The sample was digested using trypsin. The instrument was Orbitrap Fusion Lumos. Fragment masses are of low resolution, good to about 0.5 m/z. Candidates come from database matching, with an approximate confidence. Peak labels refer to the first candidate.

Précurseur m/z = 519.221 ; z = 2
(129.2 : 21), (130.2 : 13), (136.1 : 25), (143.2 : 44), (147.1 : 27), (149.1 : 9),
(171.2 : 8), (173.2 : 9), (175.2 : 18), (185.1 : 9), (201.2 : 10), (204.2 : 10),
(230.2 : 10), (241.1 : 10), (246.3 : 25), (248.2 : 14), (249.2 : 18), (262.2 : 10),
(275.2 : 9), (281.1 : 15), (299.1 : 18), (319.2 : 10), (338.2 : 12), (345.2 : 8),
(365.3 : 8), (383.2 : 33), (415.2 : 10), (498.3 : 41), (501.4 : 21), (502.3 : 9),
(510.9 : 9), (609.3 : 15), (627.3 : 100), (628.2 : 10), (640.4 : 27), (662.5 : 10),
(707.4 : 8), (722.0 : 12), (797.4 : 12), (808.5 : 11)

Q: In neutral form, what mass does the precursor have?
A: 1036.427 Da, obtained as 2 × (m/z − 1.00728).

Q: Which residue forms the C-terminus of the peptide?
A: Arginine, symbol R.

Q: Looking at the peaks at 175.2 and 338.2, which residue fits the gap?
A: A residue mass of 163.1, that of tyrosine (Y), matches the observed gap of 163.0.

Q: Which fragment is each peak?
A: 627.3 (y4); 498.3 (y3); 383.2 (a4); 136.1 (immonium Y); 175.2 (y1); 609.3 (y4-H2O); 281.1 (b3-NH3); 797.4 (y6); 338.2 (y2); 241.1 (b2); 628.2 (y4 isotope)

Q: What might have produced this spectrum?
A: [Gln->pyro-Glu]-QEGIEC[Carbamidomethyl]YR (99%)

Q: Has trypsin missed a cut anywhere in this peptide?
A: There are none.

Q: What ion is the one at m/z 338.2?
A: The peak at m/z 338.2 belongs to y2, i.e. the last 2 residues (YR), charge 1+.

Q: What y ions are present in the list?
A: y1, y2, y3, y4 and y6.

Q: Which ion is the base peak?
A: m/z 627.3, ion y4, the last 4 residues (ECYR), charge 1+.